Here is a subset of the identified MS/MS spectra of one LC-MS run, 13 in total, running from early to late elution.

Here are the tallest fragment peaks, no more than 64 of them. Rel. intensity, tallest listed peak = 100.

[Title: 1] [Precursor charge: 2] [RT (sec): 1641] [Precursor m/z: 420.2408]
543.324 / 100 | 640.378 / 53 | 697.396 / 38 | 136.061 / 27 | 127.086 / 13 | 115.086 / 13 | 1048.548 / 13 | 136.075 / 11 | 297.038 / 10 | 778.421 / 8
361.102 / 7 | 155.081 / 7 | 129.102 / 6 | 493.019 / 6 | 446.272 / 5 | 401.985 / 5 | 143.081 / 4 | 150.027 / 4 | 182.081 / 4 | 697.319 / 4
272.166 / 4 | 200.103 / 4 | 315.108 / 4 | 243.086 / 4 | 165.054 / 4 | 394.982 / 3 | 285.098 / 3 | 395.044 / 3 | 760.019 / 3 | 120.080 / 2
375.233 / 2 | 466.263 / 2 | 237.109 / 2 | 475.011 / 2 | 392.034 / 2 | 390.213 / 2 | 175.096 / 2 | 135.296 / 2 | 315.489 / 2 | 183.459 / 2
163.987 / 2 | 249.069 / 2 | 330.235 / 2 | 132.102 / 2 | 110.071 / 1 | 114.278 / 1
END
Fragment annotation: 543.324 y5 | 640.378 y6 | 697.396 y7 | 127.086 GP-CO internal | 115.086 a2 | 155.081 GP internal | 446.272 y4 | 143.081 b2 | 272.166 y5++ | 200.103 b3 | 375.233 y3 | 132.102 y1
Match: AAGPPARSL, probability 0.99
Mass error: +1.1 ppm

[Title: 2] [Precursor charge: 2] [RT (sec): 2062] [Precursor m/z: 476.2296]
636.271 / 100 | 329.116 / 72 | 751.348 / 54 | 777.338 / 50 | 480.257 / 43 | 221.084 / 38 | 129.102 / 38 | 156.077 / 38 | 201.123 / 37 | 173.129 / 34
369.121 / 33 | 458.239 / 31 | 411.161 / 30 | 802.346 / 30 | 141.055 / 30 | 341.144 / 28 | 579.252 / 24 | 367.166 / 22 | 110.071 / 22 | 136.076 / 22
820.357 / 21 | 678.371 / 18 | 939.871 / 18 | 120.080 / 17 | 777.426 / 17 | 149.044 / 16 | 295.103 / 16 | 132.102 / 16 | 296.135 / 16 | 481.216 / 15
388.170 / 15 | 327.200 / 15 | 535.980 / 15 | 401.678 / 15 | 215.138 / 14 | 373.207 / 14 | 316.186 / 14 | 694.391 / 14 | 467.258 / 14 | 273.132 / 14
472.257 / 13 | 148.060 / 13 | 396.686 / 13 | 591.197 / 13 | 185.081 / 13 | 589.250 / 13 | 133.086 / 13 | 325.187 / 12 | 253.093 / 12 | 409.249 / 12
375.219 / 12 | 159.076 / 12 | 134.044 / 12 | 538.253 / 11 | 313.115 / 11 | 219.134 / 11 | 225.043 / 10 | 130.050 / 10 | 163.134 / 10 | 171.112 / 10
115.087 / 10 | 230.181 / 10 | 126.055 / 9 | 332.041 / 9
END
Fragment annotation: 636.271 b7 | 201.123 y2-H2O | 411.161 b4 | 802.346 b9-H2O | 341.144 DPAG internal | 579.252 b6 | 367.166 b8++ | 110.071 immonium H | 820.357 b9 | 132.102 y1 | 296.135 b3 | 401.678 b9-H2O++ | 373.207 y4 | 316.186 y3 | 159.076 b2 | 219.134 y2
Match: SAHDPAGPSL, probability 0.99
Mass error: -1.2 ppm

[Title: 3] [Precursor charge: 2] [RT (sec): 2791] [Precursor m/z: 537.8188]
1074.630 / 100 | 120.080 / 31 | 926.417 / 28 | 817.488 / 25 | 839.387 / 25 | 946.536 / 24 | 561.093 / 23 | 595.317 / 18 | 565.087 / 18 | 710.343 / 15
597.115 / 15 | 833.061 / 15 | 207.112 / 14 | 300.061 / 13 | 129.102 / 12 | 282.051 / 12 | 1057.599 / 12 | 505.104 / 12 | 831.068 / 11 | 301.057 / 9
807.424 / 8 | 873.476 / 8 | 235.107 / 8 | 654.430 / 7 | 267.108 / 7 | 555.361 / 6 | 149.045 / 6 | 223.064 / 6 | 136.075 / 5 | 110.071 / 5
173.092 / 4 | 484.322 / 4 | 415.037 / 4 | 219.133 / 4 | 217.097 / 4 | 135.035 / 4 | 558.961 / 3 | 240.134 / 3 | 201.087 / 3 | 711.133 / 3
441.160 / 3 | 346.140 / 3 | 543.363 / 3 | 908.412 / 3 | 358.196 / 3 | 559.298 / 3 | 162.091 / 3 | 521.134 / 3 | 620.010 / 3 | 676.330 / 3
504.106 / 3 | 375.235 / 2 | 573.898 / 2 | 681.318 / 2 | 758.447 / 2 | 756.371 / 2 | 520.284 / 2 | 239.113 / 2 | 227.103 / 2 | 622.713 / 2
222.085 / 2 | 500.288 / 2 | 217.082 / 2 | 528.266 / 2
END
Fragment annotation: 1074.630 prec | 817.488 y7 | 946.536 y8 | 654.430 y6 | 555.361 y5 | 136.075 immonium Y | 484.322 y4 | 240.134 b2-H2O | 520.284 b4
Match: KEYVAPRVL, probability 0.90
Mass error: -0.3 ppm

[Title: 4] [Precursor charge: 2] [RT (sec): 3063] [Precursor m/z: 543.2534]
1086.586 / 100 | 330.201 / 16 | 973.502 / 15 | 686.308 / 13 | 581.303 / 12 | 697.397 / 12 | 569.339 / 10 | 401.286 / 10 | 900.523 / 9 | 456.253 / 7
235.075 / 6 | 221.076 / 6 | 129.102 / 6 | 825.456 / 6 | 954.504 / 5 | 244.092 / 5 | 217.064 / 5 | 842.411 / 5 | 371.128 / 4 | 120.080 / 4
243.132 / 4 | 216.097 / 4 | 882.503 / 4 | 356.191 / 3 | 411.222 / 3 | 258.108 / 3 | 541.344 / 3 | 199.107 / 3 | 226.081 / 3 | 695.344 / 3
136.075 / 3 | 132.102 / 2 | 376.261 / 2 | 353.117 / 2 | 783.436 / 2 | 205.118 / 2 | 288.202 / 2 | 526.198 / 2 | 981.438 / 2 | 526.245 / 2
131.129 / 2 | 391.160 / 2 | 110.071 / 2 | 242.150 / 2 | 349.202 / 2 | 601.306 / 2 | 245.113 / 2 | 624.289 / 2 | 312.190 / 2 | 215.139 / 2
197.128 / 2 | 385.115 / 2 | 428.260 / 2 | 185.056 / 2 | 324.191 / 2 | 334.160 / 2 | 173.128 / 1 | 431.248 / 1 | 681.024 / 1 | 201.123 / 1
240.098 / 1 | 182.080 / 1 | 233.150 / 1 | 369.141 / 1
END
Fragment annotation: 581.303 y5 | 244.092 b2 | 842.411 y7 | 120.080 immonium F | 216.097 a2 | 356.191 y3 | 226.081 b2-H2O | 695.344 y6 | 132.102 y1 | 391.160 b3 | 110.071 immonium H | 201.123 y2-H2O
Match: NEFNPQHSL, probability 0.90
Mass error: -1.4 ppm

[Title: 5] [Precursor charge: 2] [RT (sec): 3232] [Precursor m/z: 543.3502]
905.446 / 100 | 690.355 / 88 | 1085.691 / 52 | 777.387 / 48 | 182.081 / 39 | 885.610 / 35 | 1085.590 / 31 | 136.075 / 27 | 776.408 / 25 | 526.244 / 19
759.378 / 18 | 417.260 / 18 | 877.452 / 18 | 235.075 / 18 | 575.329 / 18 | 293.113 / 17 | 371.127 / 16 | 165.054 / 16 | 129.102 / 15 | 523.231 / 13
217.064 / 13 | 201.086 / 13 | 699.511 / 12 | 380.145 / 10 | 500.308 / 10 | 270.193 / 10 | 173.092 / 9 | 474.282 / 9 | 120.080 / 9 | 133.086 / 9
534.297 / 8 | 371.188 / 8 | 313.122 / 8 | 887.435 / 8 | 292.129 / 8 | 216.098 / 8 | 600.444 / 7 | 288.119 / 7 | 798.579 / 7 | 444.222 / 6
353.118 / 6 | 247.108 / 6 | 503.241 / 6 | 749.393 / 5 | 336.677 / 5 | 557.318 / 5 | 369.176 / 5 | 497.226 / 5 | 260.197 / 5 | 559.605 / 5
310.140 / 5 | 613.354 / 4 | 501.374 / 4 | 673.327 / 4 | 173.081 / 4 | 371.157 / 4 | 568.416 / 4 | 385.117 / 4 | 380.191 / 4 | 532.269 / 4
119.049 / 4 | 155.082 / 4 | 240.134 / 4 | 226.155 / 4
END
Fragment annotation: 1085.691 prec | 885.610 y8 | 201.086 b2 | 699.511 y6 | 173.092 a2 | 600.444 y5 | 288.119 b3 | 798.579 y7 | 369.176 b4-H2O | 260.197 y2 | 501.374 y4
Match: AESVVVIKKL, probability 0.90
Mass error: +0.2 ppm

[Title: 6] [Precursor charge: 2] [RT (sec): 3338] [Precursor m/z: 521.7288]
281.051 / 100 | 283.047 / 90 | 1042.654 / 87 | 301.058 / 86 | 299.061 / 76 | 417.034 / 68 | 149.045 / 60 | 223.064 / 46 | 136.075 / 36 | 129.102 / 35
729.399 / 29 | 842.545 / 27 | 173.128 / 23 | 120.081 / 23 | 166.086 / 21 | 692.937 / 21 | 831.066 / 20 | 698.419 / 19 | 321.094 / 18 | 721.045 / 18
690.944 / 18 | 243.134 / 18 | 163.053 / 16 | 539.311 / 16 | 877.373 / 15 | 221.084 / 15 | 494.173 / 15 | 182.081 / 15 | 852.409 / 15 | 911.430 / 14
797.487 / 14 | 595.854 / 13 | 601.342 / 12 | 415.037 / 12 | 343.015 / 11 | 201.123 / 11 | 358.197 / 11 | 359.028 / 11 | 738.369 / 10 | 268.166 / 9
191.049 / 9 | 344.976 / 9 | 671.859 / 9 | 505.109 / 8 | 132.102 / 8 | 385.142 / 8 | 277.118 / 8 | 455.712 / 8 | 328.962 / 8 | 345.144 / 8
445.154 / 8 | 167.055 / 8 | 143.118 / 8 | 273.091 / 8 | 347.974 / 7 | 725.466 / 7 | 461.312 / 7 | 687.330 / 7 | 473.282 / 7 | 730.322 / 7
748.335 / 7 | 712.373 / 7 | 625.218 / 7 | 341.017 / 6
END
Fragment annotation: 120.081 immonium F | 166.086 y1 | 163.053 a2 | 877.373 b8 | 852.409 y7 | 738.369 y6 | 191.049 b2 | 277.118 y2-H2O | 730.322 b7-H2O | 748.335 b7
Match: SCNDSKLEF, probability 0.90
Mass error: -0.6 ppm

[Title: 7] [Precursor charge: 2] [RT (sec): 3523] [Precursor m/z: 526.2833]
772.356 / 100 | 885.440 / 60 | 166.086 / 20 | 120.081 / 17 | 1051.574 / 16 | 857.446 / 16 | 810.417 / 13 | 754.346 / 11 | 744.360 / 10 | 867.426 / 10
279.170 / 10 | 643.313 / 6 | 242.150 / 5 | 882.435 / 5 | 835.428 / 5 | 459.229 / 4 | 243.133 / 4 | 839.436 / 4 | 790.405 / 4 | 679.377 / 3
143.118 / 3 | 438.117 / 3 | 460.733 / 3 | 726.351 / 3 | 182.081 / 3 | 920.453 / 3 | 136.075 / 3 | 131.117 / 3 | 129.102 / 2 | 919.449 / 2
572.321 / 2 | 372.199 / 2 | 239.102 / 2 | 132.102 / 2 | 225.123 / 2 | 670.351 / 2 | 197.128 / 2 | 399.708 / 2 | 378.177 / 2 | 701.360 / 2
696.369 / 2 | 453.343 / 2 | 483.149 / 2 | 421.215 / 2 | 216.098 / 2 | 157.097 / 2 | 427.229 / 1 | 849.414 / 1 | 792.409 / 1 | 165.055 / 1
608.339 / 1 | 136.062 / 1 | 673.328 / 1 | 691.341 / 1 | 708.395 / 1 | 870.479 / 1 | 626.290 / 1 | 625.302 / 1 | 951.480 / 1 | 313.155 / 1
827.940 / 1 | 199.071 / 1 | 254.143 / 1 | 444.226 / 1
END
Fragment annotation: 810.417 y7 | 242.150 b2 | 679.377 y6 | 182.081 y1 | 136.075 immonium Y | 572.321 b5 | 239.102 y2 | 225.123 b2-NH3 | 427.229 b8-NH3++ | 608.339 y5 | 870.479 b8 | 444.226 b4
Match: LQMAKQLGY, probability 0.90
Mass error: -1.1 ppm

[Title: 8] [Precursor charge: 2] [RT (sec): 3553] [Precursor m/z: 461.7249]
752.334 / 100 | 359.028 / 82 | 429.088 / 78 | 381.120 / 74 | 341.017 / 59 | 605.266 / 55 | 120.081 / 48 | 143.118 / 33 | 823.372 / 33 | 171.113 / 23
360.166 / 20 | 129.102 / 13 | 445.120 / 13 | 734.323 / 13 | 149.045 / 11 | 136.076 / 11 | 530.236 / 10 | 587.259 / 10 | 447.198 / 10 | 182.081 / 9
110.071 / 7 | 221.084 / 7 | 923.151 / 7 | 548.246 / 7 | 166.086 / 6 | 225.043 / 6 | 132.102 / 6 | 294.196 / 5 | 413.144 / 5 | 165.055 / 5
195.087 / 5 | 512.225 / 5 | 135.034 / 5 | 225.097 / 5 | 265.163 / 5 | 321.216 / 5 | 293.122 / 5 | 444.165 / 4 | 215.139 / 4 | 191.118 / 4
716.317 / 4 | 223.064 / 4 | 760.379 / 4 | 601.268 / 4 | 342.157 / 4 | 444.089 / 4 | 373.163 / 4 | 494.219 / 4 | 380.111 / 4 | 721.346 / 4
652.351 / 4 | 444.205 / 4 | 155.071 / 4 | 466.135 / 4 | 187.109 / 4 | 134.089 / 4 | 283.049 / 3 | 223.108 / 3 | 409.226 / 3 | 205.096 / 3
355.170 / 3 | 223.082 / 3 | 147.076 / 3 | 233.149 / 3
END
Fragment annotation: 752.334 y7 | 605.266 y6 | 120.081 immonium F | 143.118 a2 | 823.372 y8 | 171.113 b2 | 360.166 y3 | 734.323 y7-H2O | 530.236 y5-H2O | 587.259 y6-H2O | 447.198 y4 | 110.071 immonium H | 548.246 y5 | 166.086 y1 | 195.087 HG internal | 225.097 SH internal | 342.157 y3-H2O | 223.108 y2 | 205.096 y2-H2O
Match: VAFGTSHGF, probability 0.99
Mass error: +0.8 ppm

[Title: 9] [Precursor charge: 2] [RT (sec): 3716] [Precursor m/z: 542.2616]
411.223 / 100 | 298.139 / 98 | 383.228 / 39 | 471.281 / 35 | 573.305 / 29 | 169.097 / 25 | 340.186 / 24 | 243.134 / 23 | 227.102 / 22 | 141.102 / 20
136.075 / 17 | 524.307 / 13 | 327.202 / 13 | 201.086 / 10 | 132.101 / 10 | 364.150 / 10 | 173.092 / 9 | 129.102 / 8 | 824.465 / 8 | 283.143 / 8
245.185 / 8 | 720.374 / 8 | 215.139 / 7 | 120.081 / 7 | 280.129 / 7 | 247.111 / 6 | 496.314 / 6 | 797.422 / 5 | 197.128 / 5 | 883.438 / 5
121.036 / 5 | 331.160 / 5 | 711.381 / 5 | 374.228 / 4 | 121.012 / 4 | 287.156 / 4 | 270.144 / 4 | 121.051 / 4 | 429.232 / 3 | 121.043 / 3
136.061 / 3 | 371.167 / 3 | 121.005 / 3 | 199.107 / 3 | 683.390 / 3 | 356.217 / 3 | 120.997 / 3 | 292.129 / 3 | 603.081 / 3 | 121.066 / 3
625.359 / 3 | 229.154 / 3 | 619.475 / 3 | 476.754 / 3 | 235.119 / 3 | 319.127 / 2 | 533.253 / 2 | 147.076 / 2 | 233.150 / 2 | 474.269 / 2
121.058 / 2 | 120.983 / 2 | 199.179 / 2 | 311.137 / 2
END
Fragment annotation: 573.305 y5 | 136.075 immonium Y | 201.086 b2 | 364.150 b3 | 173.092 a2 | 720.374 y6 | 120.081 immonium F | 247.111 y2 | 883.438 y7 | 287.156 y5++ | 533.253 prec-H2O++
Match: AEYFPTKPM, probability 0.95
Mass error: -1.9 ppm

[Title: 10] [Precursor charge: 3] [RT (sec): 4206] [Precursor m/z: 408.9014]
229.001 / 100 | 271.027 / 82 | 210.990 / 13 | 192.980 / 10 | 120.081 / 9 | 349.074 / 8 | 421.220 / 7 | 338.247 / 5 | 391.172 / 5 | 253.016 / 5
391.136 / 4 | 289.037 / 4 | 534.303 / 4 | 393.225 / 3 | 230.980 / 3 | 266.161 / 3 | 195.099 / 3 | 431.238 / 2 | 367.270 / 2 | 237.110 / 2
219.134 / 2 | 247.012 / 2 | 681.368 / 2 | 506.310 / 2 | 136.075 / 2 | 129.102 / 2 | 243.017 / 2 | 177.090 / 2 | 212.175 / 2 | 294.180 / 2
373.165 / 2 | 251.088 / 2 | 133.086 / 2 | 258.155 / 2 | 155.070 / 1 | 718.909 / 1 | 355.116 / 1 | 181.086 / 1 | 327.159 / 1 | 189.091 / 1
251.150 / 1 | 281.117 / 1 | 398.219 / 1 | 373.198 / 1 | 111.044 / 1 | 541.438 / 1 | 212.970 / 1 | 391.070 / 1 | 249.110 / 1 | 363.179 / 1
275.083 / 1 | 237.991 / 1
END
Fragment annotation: 120.081 immonium F | 421.220 b3 | 534.303 b4 | 393.225 a3 | 431.238 y3 | 681.368 b5 | 506.310 a4 | 136.075 immonium Y | 294.180 y2 | 258.155 b2
Match: RTYLFLHKF, probability 0.90
Mass error: +0.7 ppm

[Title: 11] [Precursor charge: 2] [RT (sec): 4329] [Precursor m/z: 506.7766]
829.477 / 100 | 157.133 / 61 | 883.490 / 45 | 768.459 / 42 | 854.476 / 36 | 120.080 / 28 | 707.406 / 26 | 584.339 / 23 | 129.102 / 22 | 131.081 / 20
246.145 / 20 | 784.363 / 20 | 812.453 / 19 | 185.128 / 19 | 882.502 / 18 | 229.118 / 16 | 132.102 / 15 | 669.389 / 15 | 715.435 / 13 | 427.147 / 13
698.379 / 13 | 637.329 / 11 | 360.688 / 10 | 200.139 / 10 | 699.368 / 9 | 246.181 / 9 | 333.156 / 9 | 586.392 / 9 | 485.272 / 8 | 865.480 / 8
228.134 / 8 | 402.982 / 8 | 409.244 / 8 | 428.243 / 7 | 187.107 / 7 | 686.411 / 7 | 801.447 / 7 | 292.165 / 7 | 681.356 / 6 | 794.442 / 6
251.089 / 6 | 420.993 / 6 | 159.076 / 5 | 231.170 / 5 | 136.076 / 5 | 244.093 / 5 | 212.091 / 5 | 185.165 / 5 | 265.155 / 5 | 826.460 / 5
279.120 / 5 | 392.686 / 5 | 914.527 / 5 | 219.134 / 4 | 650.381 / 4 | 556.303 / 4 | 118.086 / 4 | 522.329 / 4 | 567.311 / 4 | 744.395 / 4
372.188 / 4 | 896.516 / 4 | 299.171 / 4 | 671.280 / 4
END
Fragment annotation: 854.476 y7 | 120.080 immonium F | 707.406 y6 | 131.081 a2 | 246.181 y2 | 409.244 y3 | 159.076 b2 | 136.076 immonium Y | 650.381 y5 | 118.086 y1 | 522.329 y4
Match: SAFGQIYKV, probability 0.99
Mass error: -0.3 ppm

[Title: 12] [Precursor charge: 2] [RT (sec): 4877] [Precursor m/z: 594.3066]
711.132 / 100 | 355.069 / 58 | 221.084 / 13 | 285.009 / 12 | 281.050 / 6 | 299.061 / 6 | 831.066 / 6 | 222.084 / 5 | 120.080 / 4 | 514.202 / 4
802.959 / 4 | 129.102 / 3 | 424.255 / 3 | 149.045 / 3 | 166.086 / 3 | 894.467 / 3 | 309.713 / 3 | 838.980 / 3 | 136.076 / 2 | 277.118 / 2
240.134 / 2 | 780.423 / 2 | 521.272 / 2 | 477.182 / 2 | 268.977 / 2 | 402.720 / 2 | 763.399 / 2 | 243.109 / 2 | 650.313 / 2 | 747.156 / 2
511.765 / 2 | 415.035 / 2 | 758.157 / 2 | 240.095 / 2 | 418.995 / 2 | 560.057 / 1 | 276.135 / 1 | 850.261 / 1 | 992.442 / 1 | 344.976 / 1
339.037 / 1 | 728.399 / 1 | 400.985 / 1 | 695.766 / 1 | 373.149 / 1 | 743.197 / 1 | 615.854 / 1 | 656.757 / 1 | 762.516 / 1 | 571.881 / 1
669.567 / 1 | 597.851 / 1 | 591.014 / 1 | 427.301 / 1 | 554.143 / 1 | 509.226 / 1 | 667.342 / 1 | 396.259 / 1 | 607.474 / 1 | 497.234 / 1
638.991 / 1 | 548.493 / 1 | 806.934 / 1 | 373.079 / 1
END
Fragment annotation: 120.080 immonium F | 424.255 b4 | 166.086 y1 | 894.467 b8 | 277.118 y2-NH3 | 240.134 b2 | 780.423 b7 | 521.272 y4 | 763.399 b7-NH3 | 650.313 y5 | 511.765 b9++ | 276.135 y2-H2O | 667.342 b6 | 396.259 a4
Match: [-17.0265]-QKALNEINQF, probability 0.90
Mass error: +0.3 ppm

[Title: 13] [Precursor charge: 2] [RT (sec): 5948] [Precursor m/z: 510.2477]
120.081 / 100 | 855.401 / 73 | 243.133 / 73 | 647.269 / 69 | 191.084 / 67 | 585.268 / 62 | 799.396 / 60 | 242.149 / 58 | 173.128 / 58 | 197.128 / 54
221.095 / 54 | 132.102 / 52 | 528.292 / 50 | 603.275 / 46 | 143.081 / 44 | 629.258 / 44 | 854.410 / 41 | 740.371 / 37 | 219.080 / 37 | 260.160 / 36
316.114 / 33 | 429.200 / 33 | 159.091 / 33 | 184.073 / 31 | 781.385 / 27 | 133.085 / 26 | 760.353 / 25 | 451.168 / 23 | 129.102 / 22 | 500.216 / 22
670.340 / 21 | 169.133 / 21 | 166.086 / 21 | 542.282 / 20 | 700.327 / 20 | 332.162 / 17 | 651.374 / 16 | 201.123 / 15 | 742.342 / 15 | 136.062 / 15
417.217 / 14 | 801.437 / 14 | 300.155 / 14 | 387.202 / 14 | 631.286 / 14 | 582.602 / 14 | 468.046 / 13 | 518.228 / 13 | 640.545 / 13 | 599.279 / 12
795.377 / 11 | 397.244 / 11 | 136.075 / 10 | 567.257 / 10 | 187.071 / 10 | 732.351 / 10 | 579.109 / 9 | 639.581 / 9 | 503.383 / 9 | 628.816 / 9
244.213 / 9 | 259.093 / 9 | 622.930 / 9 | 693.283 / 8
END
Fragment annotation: 585.268 b5-H2O | 799.396 b7 | 173.128 a2 | 221.095 y2 | 603.275 b5 | 159.091 immonium W | 781.385 b7-H2O | 500.216 WSEP internal | 700.327 b6 | 201.123 b2 | 417.217 y4 | 387.202 b3
Match: SLWSEPVVC, probability 0.98
Mass error: +1.4 ppm

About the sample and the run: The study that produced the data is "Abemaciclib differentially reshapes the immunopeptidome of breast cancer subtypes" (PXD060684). The biological material was derived from Homo sapiens. Sample conditions: strain: CAMA-1; material: cell line; health: breast adenocarcinoma (HR+); treatment: abemaciclib. Sample preparation did not include digestion with a protease. Acquired on LTQ FT.